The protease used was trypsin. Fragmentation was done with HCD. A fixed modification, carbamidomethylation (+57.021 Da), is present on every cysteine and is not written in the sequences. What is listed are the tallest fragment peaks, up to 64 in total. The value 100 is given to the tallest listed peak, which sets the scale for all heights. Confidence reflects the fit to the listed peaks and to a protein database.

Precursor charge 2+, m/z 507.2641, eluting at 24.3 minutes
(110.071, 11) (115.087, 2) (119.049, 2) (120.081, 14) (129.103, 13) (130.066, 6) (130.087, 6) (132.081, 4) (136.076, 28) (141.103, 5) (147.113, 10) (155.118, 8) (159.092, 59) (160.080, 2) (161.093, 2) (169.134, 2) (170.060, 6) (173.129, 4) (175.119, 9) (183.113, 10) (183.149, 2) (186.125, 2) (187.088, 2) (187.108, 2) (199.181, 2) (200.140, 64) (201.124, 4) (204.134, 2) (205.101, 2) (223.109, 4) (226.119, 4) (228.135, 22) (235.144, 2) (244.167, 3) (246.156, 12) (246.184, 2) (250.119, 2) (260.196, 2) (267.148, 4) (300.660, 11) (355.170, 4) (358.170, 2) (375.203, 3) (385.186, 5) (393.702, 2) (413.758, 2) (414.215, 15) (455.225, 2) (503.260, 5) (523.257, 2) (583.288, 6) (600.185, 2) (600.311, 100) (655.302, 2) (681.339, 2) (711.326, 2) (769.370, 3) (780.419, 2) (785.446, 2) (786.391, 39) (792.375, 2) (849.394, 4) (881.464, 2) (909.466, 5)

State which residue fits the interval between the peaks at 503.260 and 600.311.
Difference 97.051, in line with proline (P) (residue mass 97.053).

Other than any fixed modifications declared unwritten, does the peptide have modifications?
No modifications to list.

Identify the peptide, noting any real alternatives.
- NLWPQEAR	99%

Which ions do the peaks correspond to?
{"Imm-W": 159.09, "y1": 175.12, "a2": 200.14, "int(PQ)": 226.12, "b2": 228.14, "y2": 246.16, "y5++": 300.66, "y3-NH3": 358.17, "y3": 375.20, "y6-NH3++": 385.19, "y6++": 393.70, "b3": 414.22, "y4": 503.26, "y5-NH3": 583.29, "y5": 600.31, "y6-NH3": 769.37, "y6": 786.39, "y7-H2O": 881.46}

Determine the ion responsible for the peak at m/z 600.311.
What appears at m/z 600.311 is y5, namely the last 5 residues (PQEAR), charge 1+.